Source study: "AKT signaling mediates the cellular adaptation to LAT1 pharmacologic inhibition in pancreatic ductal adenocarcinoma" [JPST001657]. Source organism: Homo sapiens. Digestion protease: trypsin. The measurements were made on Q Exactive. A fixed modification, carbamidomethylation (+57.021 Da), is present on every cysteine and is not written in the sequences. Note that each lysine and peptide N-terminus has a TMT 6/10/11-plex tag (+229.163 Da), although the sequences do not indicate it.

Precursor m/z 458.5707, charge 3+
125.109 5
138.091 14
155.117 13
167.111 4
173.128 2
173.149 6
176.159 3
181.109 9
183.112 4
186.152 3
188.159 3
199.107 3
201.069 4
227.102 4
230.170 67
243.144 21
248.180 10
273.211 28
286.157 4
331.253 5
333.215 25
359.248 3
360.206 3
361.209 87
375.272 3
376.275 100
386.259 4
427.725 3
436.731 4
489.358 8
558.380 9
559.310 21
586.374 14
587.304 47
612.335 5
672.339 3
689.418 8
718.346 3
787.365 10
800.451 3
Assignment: MPEMS[Phospho]IK
Match confidence: very high
Theoretical neutral mass: 1372.6901 Da
Explained intensity: 69%
Organism: Homo sapiens
Neutral mass: 1372.690 Da
Explained peaks: 376.28 = y1, 489.36 = y2, 361.21 = b1, 587.30 = b3, 718.35 = b4, 359.25 = y1-NH3, 558.38 = y3-H3PO4, 689.42 = y4-H3PO4, 787.37 = b5-H3PO4, 333.22 = a1, 559.31 = a3, 199.11 = internal PE-CO, 227.10 = internal PE, 230.17 = whole tag